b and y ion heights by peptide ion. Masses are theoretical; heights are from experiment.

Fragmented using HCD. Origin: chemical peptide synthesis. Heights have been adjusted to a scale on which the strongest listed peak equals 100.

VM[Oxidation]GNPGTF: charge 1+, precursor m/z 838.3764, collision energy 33
166.086 (33) "y1"
247.111 (34) "b2"
267.134 (20) "y2"
304.133 (8) "b3"
324.155 (4) "y3"
418.175 (33) "b4"
421.208 (100) "y4"
515.228 (2) "b5"
535.251 (3) "y5"
572.250 (4) "b6"
592.273 (6) "y6"
673.297 (7) "b7"

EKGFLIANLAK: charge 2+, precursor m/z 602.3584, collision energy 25
147.113 (13) "y1"
218.150 (9) "y2"
258.145 (12) "b2"
315.166 (7) "b3"
331.234 (4) "y3"
445.277 (9) "y4"
462.235 (9) "b4"
516.314 (41) "y5"
529.306 (6) "b10(2+)"
537.837 (29) "y10(2+)"
575.319 (6) "b5"
629.398 (43) "y6"
688.403 (6) "b6"
742.482 (41) "y7"
759.440 (3) "b7"
873.483 (3) "b8"
889.551 (14) "y8"
946.572 (100) "y9"
986.567 (3) "b9"
1057.604 (6) "b10"

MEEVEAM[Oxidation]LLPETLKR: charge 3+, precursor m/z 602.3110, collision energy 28
175.119 (5) "y1"
261.090 (28) "b2"
372.224 (20) "y6(2+)"
390.133 (13) "b3"
428.766 (3) "y7(2+)"
489.201 (4) "b4"
517.346 (4) "y4"
558.826 (4) "y9(2+)"
594.344 (12) "y10(2+)"
618.244 (1) "b5"
646.388 (3) "y5"
658.866 (19) "y11(2+)"
689.281 (7) "b6"
708.400 (18) "y12(2+)"
743.441 (100) "y6"
772.921 (37) "y13(2+)"
836.316 (16) "b7"
837.443 (22) "y14(2+)"
856.525 (13) "y7"
949.401 (11) "b8"
969.609 (7) "y8"
1116.645 (3) "y9"
1187.682 (3) "y10"

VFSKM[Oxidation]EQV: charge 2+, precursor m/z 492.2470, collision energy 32
118.086 (18) "y1"
246.145 (9) "y2"
247.144 (49) "b2"
334.176 (4) "b3"
369.179 (8) "y6(2+)"
369.678 (5) "b6(2+)"
442.713 (5) "y7(2+)"
462.271 (3) "b4"
522.223 (15) "y4"
609.307 (2) "b5"
650.318 (15) "y5"
737.350 (100) "y6"
738.349 (40) "b6"
866.408 (13) "b7"
884.418 (37) "y7"

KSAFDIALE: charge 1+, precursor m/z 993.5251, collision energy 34
148.060 (2) "y1"
216.134 (8) "b2"
261.145 (7) "y2"
287.171 (15) "b3"
332.182 (2) "y3"
434.240 (35) "b4"
549.267 (100) "b5"
560.293 (5) "y5"
662.351 (63) "b6"
733.388 (67) "b7"
846.472 (32) "b8"

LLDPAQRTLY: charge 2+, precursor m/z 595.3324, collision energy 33
182.081 (6) "y1"
227.175 (15) "b2"
295.165 (2) "y2"
342.202 (11) "b3"
424.735 (21) "y7(2+)"
482.248 (2) "y8(2+)"
552.314 (5) "y4"
680.373 (10) "y5"
751.410 (14) "y6"
848.462 (100) "y7"
895.500 (2) "b8"
963.489 (34) "y8"
1008.584 (1) "b9"
1076.573 (4) "y9"

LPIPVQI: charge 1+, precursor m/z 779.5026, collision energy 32
211.144 (26) "b2"
260.160 (43) "y2"
324.228 (7) "b3"
359.229 (5) "y3"
421.281 (8) "b4"
456.282 (100) "y4"
520.349 (8) "b5"
569.366 (5) "y5"
648.408 (7) "b6"
666.419 (6) "y6"

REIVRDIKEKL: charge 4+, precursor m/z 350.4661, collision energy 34
132.102 (3) "y1"
259.171 (2) "y4(2+)"
260.197 (17) "y2"
286.151 (14) "b2"
315.713 (6) "y5(2+)"
327.706 (27) "b5(2+)"
380.556 (2) "b9(3+)"
385.219 (100) "b6(2+)"
389.239 (9) "y3"
399.235 (14) "b3"
423.254 (2) "b10(3+)"
441.761 (3) "b7(2+)"
498.303 (13) "b4"
505.809 (6) "b8(2+)"
517.334 (26) "y4"
570.330 (2) "b9(2+)"

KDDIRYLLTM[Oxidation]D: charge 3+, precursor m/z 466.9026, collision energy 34
134.045 (100) "y1"
244.129 (11) "b2"
281.080 (34) "y2"
314.674 (4) "b5(2+)"
359.156 (46) "b3"
382.128 (10) "y3"
396.206 (16) "b6(2+)"
452.748 (92) "b7(2+)"
472.240 (2) "b4"
509.290 (55) "b8(2+)"
559.814 (33) "b9(2+)"
628.341 (4) "b5"
791.405 (4) "b6"
904.489 (12) "b7"
1017.573 (5) "b8"

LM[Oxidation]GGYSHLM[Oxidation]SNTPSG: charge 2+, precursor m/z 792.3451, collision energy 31
163.071 (4) "y2"
260.124 (100) "y3"
261.127 (16) "b2"
318.148 (2) "b3"
361.172 (10) "y4"
511.725 (1) "b9(2+)"
538.233 (1) "b5"
555.241 (1) "b10(2+)"
612.263 (4) "b11(2+)"
662.787 (6) "b12(2+)"
762.324 (6) "b7"
875.408 (6) "b8"
959.425 (1) "y9"
1022.443 (6) "b9"
1046.457 (4) "y10"
1109.475 (2) "b10"
1223.518 (8) "b11"
1323.563 (5) "y13"
1324.566 (17) "b12"

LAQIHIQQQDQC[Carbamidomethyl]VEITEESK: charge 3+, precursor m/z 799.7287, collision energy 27
147.113 (4) "y1"
185.128 (16) "b2"
234.145 (18) "y2"
313.187 (14) "b3"
363.187 (12) "y3"
402.740 (3) "b7(2+)"
426.271 (4) "b4"
466.769 (10) "b8(2+)"
467.740 (3) "y8(2+)"
492.230 (16) "y4"
530.799 (12) "b9(2+)"
547.755 (10) "y9(2+)"
563.330 (15) "b5"
588.312 (31) "b10(2+)"
593.278 (52) "y5"
611.785 (7) "y10(2+)"
652.341 (25) "b11(2+)"
676.414 (19) "b6"
706.362 (44) "y6"
732.357 (33) "b12(2+)"
781.891 (4) "b13(2+)"
797.357 (6) "y13(2+)"
804.473 (37) "b7"
835.404 (100) "y7"
846.412 (12) "b14(2+)"
861.386 (4) "y14(2+)"
902.954 (3) "b15(2+)"
932.531 (28) "b8"
934.473 (63) "y8"
953.478 (2) "b16(2+)"
986.457 (5) "y16(2+)"
1043.000 (3) "y17(2+)"
1060.590 (16) "b9"
1082.521 (1) "b18(2+)"
1094.503 (49) "y9"
1107.029 (6) "y18(2+)"
1142.547 (6) "y19(2+)"
1175.617 (19) "b10"
1222.562 (14) "y10"
1303.675 (13) "b11"
1337.589 (17) "y11"
1463.706 (3) "b12"
1465.647 (3) "y12"

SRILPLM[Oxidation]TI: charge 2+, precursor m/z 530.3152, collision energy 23
132.102 (8) "y1"
233.150 (80) "y2"
380.185 (6) "y3"
414.244 (44) "b7(2+)"
464.768 (28) "b8(2+)"
470.309 (75) "b4"
590.322 (50) "y5"
680.445 (40) "b6"
703.406 (18) "y6"
816.490 (17) "y7"
827.481 (100) "b7"
928.528 (10) "b8"

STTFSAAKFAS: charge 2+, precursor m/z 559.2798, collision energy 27
106.050 (31) "y1"
177.087 (12) "y2"
189.087 (26) "b2"
290.135 (12) "b3"
324.155 (5) "y3"
341.182 (4) "y7(2+)"
397.706 (4) "b8(2+)"
414.716 (2) "y8(2+)"
437.203 (5) "b4"
452.250 (21) "y4"
465.240 (9) "y9(2+)"
471.240 (3) "b9(2+)"
523.287 (28) "y5"
594.325 (31) "y6"
666.309 (6) "b7"
681.357 (100) "y7"
794.404 (9) "b8"
828.425 (47) "y8"
929.473 (42) "y9"
941.473 (25) "b9"
1012.510 (12) "b10"